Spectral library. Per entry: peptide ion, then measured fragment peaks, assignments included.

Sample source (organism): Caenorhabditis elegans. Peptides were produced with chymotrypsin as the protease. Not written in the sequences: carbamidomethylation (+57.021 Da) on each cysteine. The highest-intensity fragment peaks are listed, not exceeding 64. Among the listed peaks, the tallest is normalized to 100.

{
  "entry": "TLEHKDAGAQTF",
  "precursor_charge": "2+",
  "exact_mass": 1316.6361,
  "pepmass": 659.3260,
  "peakList": [[120.081,14,"imm F"],[129.066,7,"int AG"],[129.102,38],[166.086,50,"y(1)"],[187.144,100,"a(2)"],[200.103,6,"int AQ"],[200.140,5],[212.103,7],[215.139,34,"b(2)"],[221.103,7],[221.129,6],[240.135,6],[249.099,9,"int EH-H2O"],[249.124,11,"y(2)-H2O"],[251.151,5],[266.162,11,"int HK"],[267.109,15,"int EH"],[267.135,46,"y(2)"],[315.167,7,"int KDA"],[328.235,6],[332.162,6],[360.156,7],[377.184,9,"y(3)-H2O"],[439.268,12],[441.284,8],[443.227,6],[453.246,9],[457.279,7],[460.279,11],[475.288,6],[492.223,6],[498.268,8],[509.248,6],[523.999,8],[528.316,13],[531.292,10],[567.784,6,"b(11)-H2O^2"],[571.286,10],[580.286,15],[609.339,12,"b(5)"],[681.337,6],[691.321,12],[706.355,7,"b(6)-H2O"],[708.345,13],[724.366,10,"b(6)"],[795.400,10,"b(7)"],[819.385,8],[834.418,6,"b(8)-H2O"],[837.401,8],[852.424,10,"b(8)"],[895.467,15,"a(9)"],[905.451,7,"b(9)-H2O"],[923.461,36,"b(9)"],[938.440,5],[940.488,23],[956.462,5,"y(9)-H2O"],[961.478,17],[963.454,7],[974.471,7,"y(9)"],[1006.503,7],[1033.509,8,"b(10)-H2O"],[1051.523,24,"b(10)"],[1086.497,5,"y(10)-NH3"],[1103.515,7,"y(10)"]]
}
Confidence in the match: 0.99

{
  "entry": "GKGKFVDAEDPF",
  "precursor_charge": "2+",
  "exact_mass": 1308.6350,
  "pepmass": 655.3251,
  "peakList": [[116.071,3],[120.081,6,"imm F"],[129.102,19],[136.076,2],[141.102,1],[157.134,5],[159.077,2,"int DA-CO"],[165.055,1],[166.086,5,"y(1)"],[169.097,2,"b(2)-NH3"],[173.092,2],[182.081,2],[183.149,4],[185.092,6,"int DP-CO"],[185.128,3],[186.124,13,"b(2)"],[187.071,4,"int DA"],[201.123,1],[211.144,4],[213.087,6,"int DP"],[219.149,2],[225.135,2,"b(3)-H2O"],[231.098,2],[240.134,2],[243.146,1,"b(3)"],[247.129,2],[260.172,1],[260.197,1],[263.139,100,"y(2)"],[301.119,2],[310.213,2],[315.182,3],[316.114,3,"int DAE"],[319.177,1],[333.193,2,"int GKF"],[343.129,1],[359.120,1],[360.157,2,"y(3)-H2O"],[362.172,2,"int FVD"],[371.240,6,"b(4)"],[378.167,7,"y(3)"],[431.142,2,"int DAED"],[432.262,3,"int GKFV"],[457.267,4],[490.315,2,"a(5)"],[500.299,7,"b(5)-H2O"],[515.260,2,"b(10)-H2O^2"],[518.310,4,"b(5)"],[547.289,3],[589.387,1,"a(6)"],[599.368,2,"b(6)-H2O"],[617.379,9,"b(6)"],[642.362,1],[647.353,2],[714.402,2],[732.407,5,"b(7)"],[747.370,2],[803.443,4,"b(8)"],[815.409,2],[862.396,4],[914.473,3,"b(9)-H2O"],[932.486,5,"b(9)"],[1029.502,4,"b(10)-H2O"],[1047.513,17,"b(10)"]]
}
Confidence in the match: 0.99

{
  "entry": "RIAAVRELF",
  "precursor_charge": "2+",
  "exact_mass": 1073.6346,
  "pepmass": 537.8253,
  "peakList": [[110.071,3],[112.087,3,"imm R-NH3"],[115.087,3],[120.081,13,"imm F"],[129.102,9],[132.102,3],[136.076,5],[140.082,5],[157.109,9],[159.092,3],[166.086,14,"y(1)"],[183.149,9],[185.165,3],[197.129,5],[210.160,3],[225.171,12],[239.151,5],[243.134,8],[253.166,4,"b(2)-NH3"],[263.139,12],[269.125,5],[279.170,8,"y(2)"],[282.182,3],[325.709,4,"b(6)-NH3^2"],[341.231,3,"b(3)"],[343.227,3],[353.218,3],[376.234,6],[412.266,12,"b(4)"],[455.286,10,"b(8)^2"],[464.330,3],[481.204,3],[483.341,5,"a(5)"],[508.246,5],[511.336,16,"b(5)"],[528.820,4,"p-H2O^2"],[547.289,5,"y(4)-NH3"],[625.416,4],[633.384,3],[650.410,15,"b(6)-NH3"],[658.389,4],[659.326,3],[667.437,14,"b(6)"],[681.343,4],[730.367,6],[734.422,9,"y(6)"],[751.457,10],[762.427,6],[768.486,16,"a(7)"],[779.453,40,"b(7)-NH3"],[796.480,20,"b(7)"],[805.458,32,"y(7)"],[814.491,20],[844.408,10],[864.543,5],[868.528,3],[881.569,12],[892.536,8,"b(8)-NH3"],[910.550,22],[918.541,27,"y(8)"],[927.575,100],[928.525,6],[1015.595,23],[1057.617,71]]
}
Confidence in the match: 0.99

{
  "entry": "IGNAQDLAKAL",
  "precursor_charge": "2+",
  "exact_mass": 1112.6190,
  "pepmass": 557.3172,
  "peakList": [[120.081,17],[129.102,100],[132.102,17,"y(1)"],[136.076,23],[143.082,15],[147.911,7],[155.118,9],[157.134,9],[158.092,9],[165.055,9],[166.086,13],[171.113,18,"b(2)"],[182.081,16],[183.113,10],[185.129,10,"y(2)-H2O"],[186.088,11],[197.129,10],[199.181,9],[200.103,17],[200.140,24],[203.139,19,"y(2)"],[209.092,10],[214.119,13],[228.134,10],[240.134,8],[242.150,8],[243.109,10,"int GNA"],[243.134,22],[244.093,20],[284.197,9],[285.156,23,"b(3)"],[285.229,10],[296.160,9],[300.156,10,"int DLA"],[302.099,8],[311.172,8],[313.188,16],[315.131,17,"int AQD"],[328.199,9,"a(4)"],[331.235,31,"y(3)"],[340.151,7],[356.193,8,"b(4)"],[373.134,8],[382.209,7],[384.260,7,"y(4)-H2O"],[390.264,7],[402.272,17,"y(4)"],[428.215,9,"int AQDL"],[444.172,7],[458.224,7],[539.321,12],[582.253,13,"b(6)-NH3"],[630.383,14,"y(6)"],[653.293,10],[670.315,7],[755.330,10],[758.438,7,"y(7)"],[800.422,9],[812.428,9],[818.437,8],[829.478,11,"y(8)"],[869.448,18],[983.517,9,"y(10)-NH3"],[1000.545,18,"y(10)"]]
}
Confidence in the match: 0.99